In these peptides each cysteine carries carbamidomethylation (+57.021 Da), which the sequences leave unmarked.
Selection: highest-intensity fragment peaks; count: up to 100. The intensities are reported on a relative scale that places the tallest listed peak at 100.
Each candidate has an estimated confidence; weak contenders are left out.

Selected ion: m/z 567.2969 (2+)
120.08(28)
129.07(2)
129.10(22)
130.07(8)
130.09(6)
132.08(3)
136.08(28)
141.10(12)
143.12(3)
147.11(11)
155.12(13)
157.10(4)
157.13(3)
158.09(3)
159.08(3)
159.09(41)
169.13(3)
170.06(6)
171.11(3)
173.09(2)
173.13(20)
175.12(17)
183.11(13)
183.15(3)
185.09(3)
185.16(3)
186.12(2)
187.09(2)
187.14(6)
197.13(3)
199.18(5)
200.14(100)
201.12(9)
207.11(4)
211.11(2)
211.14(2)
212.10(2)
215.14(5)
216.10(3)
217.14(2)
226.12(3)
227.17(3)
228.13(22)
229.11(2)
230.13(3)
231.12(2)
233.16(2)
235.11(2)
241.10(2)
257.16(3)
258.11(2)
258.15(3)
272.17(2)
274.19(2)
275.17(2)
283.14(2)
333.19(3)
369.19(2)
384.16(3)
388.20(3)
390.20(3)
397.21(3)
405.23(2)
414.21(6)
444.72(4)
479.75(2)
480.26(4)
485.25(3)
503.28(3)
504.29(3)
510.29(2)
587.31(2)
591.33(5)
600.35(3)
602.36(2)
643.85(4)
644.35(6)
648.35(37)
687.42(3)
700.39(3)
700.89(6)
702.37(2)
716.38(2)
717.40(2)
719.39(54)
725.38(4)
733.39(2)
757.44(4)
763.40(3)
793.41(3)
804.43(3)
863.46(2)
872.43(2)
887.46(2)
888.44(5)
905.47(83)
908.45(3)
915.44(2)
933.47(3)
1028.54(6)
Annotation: 129.10 -> y1-H2O | 173.13 -> a2 | 183.11 -> b2-H2O | 147.11 -> y1 | 201.12 -> b2 | 1028.54 -> y10-H2O | 130.09 -> y1-NH3 | 933.47 -> y9 | 503.28 -> y5 | 804.43 -> y8 | 390.20 -> y4 | 258.15 -> y3-NH3 | 257.16 -> y3-H2O | 186.12 -> y2-H2O | 733.39 -> y7 | 602.36 -> y6 | 275.17 -> y3 | 716.38 -> y7-NH3
Best candidate: SLEAMVIDAGK
Confidence: 90%
Runners-up: none
Chemical formula: C48H84N12O17S | Calculated monoisotopic mass: 1132.5798 Da | Backbone bonds with an ion: 8 of 10 | Order not fixed by the main ion series: S1-L2, A9-G10
Apparently also in the isolation window: NIWAGSVMVR (2+), giving 175.12 -> y1 | 228.13 -> b2 | 274.19 -> y2 | 405.23 -> y3 | 414.21 -> b3 | 485.25 -> b4 | 504.29 -> y4 | 591.33 -> y5 | 648.35 -> y6 | 719.39 -> y7 | 905.47 -> y8

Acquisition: Proteins were digested with trypsin. Which instrument and fragmentation? Q Exactive HF and HCD.